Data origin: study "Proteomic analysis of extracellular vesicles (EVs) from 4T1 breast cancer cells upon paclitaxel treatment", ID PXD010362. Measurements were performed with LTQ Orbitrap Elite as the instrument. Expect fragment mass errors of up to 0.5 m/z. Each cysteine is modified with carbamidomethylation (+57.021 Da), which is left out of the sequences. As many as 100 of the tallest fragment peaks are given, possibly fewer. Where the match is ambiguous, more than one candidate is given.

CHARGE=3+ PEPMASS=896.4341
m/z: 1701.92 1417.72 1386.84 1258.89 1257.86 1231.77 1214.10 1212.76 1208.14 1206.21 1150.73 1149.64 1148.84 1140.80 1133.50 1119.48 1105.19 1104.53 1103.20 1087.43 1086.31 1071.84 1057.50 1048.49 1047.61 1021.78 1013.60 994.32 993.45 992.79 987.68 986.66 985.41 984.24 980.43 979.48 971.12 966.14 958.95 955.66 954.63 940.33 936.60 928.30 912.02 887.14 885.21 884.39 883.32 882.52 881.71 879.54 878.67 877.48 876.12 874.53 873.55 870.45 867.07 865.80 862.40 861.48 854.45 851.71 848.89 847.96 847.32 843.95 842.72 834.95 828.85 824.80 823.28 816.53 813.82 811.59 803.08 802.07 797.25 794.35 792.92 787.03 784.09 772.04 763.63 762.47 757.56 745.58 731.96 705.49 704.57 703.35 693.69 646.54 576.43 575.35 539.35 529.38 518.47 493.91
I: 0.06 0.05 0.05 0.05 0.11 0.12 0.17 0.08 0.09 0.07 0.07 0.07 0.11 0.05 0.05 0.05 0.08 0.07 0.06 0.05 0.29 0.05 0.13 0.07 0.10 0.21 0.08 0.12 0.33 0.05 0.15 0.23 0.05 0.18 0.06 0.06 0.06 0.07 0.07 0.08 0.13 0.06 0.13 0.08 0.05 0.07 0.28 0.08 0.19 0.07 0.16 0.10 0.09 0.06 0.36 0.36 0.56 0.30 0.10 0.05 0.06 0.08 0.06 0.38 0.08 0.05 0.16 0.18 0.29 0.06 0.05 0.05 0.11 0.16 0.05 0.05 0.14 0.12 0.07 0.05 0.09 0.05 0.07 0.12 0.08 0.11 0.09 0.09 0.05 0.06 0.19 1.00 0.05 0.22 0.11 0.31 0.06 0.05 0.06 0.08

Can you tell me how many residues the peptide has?
Number of residues: 25.

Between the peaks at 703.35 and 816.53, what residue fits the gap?
A residue mass of 113.08, that of leucine or isoleucine (L/I), matches the observed gap of 113.18.

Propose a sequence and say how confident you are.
{"YTQSNSVCYAKDGQVIGIGAGQQSR": "99%"}

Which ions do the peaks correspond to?
493.91 -> y10²⁺, 518.47 -> y4, 575.35 -> y5, 576.43 -> y5+i, 646.54 -> y6, 693.69 -> y14²⁺, 703.35 -> y7, 757.56 -> y15²⁺, 762.47 -> b7-H2O, 792.92 -> y16²⁺ or b14-H2O²⁺, 802.07 -> b14²⁺, 816.53 -> y8, 851.71 -> b15²⁺, 873.55 -> y9, 936.60 -> b17²⁺, 954.63 -> y18²⁺, 984.24 -> b18-H2O²⁺, 986.66 -> y10, 987.68 -> y10+i, 993.45 -> b18²⁺, 1021.78 -> b19²⁺, 1047.61 -> y20²⁺, 1057.50 -> b20²⁺, 1417.72 -> b12, 1701.92 -> b15